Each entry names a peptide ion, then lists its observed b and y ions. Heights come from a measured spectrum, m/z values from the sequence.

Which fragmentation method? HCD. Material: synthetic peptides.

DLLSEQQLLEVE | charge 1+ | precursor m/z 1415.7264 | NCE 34
148.06	3	y1+
229.12	62	b2+
247.13	8	y2+
342.20	94	b3+
376.17	3	y3+
429.23	38	b4+
489.26	3	y4+
558.28	38	b5+
602.34	1	y5+
686.34	49	b6+
730.40	2	y6+
814.39	100	b7+
927.48	86	b8+
987.50	1	y8+
1040.56	18	b9+
1169.60	7	b10+

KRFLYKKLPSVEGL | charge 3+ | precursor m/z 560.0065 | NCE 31
132.10	51	y1+
143.11	3	b2++
189.12	84	y2+
285.20	1	b2+
318.17	9	y3+
354.71	1	b5++
418.76	7	b6++
482.81	5	b7++
539.35	27	b8++
545.36	5	b4+
587.88	5	b9++
601.32	7	y6+
623.87	3	y11++
631.39	17	b10++
680.93	76	b11++
708.42	9	b5+
714.40	1	y7+
745.45	100	b12++
773.96	52	b13++
775.46	5	y13++
836.51	8	b6+
842.50	3	y8+
1077.69	7	b8+

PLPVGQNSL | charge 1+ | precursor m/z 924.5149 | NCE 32
211.14	21	b2+
308.20	14	b3+
333.18	8	y3+
407.27	9	b4+
461.24	3	y4+
464.29	3	b5+
518.26	8	y5+
592.35	6	b6+
617.33	4	y6+
706.39	3	b7+
714.38	100	y7+
793.42	4	b8+
827.46	7	y8+

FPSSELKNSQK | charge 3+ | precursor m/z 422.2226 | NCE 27
147.11	6	y1+
245.13	4	b2+
302.67	2	y5++
359.22	10	y6++
362.20	2	y3+
423.74	1	y7++
467.25	9	y8++
476.25	11	y4+
495.75	1	b9++
510.77	47	y9++
548.24	3	b5+
559.30	100	y10++
604.34	8	y5+
717.43	6	y6+
846.47	3	y7+
933.50	8	y8+
1020.53	6	y9+

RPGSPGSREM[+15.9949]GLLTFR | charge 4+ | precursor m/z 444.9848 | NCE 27
175.12	5	y1+
212.12	3	y3++
254.16	3	b2+
268.66	3	y4++
311.18	5	b3+
322.19	9	y2+
357.84	4	b10+++
376.85	2	b11+++
380.21	4	y9+++
398.21	20	b4+
423.24	39	y3+
460.57	19	y12+++
462.74	5	b9++
485.92	1	b14+++
536.25	4	b10++
536.32	51	y4+
564.76	100	b11++
613.32	5	y10++
621.31	41	b12++
641.83	16	y11++
677.85	6	b13++
690.36	8	y12++

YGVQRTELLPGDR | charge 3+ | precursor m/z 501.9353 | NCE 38
175.12	86	y1+
221.09	13	b2+
222.61	24	y4++
290.15	4	y2+
347.17	18	y3+
417.71	3	b7++
444.22	100	y4+
474.25	7	b8++
528.79	3	y9++
557.30	12	y5+
579.32	3	b10++
592.82	10	y10++
604.32	6	b5+
642.36	12	y11++
670.39	8	y6+
670.87	44	y12++
705.37	2	b6+
799.43	4	y7+
834.41	33	b7+
900.48	6	y8+
947.49	15	b8+

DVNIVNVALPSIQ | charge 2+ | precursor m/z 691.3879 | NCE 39
147.08	28	y1+
215.10	44	b2+
260.16	10	y2+
329.15	100	b3+
442.23	38	b4+
444.25	22	y4+
541.30	11	b5+
557.33	4	y5+
655.34	8	b6+
754.41	14	b7+
825.45	9	b8+
938.53	4	b9+

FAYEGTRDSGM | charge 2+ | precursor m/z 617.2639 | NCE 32
150.06	8	y1+
207.08	5	y2+
219.11	39	b2+
294.11	3	y3+
382.18	7	b3+
508.21	6	y9++
511.22	3	b4+
543.73	4	y10++
565.24	5	y5+
666.29	11	y6+
723.31	100	y7+
852.35	71	y8+
940.42	3	b8+
1015.41	97	y9+
1084.47	4	b10+
1086.45	37	y10+

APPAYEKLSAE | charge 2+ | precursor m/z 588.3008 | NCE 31
148.06	7	y1+
169.10	56	b2+
219.10	5	y2+
266.15	6	b3+
306.13	1	y3+
337.19	3	b4+
479.26	3	b9++
500.25	3	b5+
504.26	27	y9++
547.31	9	y5+
552.78	100	y10++
629.29	2	b6+
676.35	6	y6+
839.41	10	y7+
910.45	11	y8+
1007.50	80	y9+

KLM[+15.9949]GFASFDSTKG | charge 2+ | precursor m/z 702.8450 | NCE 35
204.13	100	y2+
242.19	15	b2+
305.18	19	y3+
389.22	12	b3+
392.21	31	y4+
507.24	19	y5+
593.31	12	b5+
654.31	12	y6+
664.35	19	b6+
741.34	19	y7+
751.38	23	b7+
812.38	15	y8+
898.45	8	b8+
959.45	8	y9+
1013.48	23	b9+
1016.47	27	y10+
1100.51	15	b10+
1163.50	12	y11+
1201.56	4	b11+